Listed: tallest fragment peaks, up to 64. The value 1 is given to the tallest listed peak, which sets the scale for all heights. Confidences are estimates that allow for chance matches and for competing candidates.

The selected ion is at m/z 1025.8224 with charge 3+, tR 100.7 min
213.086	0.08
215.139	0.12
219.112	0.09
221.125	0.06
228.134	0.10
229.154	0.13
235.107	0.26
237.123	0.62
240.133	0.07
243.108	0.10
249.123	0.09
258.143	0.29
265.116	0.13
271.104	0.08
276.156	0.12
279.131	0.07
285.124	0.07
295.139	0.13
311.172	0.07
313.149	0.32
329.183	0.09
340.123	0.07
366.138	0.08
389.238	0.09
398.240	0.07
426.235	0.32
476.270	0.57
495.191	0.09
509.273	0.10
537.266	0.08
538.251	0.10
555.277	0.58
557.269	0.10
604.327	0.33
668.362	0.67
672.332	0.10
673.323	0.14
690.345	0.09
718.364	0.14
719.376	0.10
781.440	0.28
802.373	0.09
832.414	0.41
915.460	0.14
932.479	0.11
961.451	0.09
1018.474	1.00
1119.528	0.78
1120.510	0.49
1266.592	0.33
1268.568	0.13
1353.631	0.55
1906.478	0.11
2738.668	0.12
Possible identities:
- TYPTNLEIIGGQGGSSFSFTGENNGASLEK - 0.90
Modifications: none
Elemental formula: C133H203N35O49
Explained intensity: 81%
Protein: Aerolysin-like protein (aep1, Q5CZR5)
Residues: 2-31
Taxon: Danio rerio
Precursor neutral mass: 3074.445 Da
Explained peaks: 228.134 = internal-NL | 235.107 = internal-SF | 237.123 = a2 | 243.108 = internal-GGQ | 249.123 = internal-FT | 258.143 = y2-H2O | 265.116 = b2 | 276.156 = y2 | 295.139 = internal-PTN-H2O | 311.172 = internal-TNL-H2O | 313.149 = internal-PTN | 329.183 = internal-TNL | 389.238 = y3 | 426.235 = internal-PTNL | 476.270 = y4 | 555.277 = internal-PTNLE | 604.327 = y6 | 668.362 = internal-PTNLEI | 672.332 = b6-H2O | 673.323 = b6-NH3 | 690.345 = b6 | 718.364 = y7 | 802.373 = b7-NH3 | 832.414 = y8 | 915.460 = b8-NH3 | 932.479 = b8 | 961.451 = y9 | 1018.474 = y10 | 1119.528 = y11 | 1120.510 = y23-NH3++ | 1266.592 = y12 | 1353.631 = y13

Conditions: The analysed material came from Danio rerio. Sample conditions: material: whole larvae; time: 6 days post fertilization. Peptides were generated by digestion with trypsin. Which instrument? Q Exactive.